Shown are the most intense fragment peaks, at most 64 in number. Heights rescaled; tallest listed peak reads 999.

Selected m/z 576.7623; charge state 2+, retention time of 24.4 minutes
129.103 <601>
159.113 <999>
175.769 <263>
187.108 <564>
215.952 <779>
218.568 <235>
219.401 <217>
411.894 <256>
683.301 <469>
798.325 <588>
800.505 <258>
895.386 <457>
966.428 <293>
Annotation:
683.301  y5+
798.325  y6+ +D
895.386  y7+ +P
966.428  y8+ +A
187.108  b2+ +SV
159.113  a2+
Best hit: SVAPDEEYSR, high
Modifications: none | Elemental formula: C48H73N13O20 | Monoisotopic mass: 1151.5095 Da | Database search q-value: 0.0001 | Cleavage: one end was not made by the enzyme | Order not fixed by the main ion series: S1-V2, E6-R10

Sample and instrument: Recorded for this sample: material: conidial surface peptides (trypsin shaving); medium: potato dextrose agar. Proteolysis was carried out with trypsin. Which instrument? Q Exactive HF.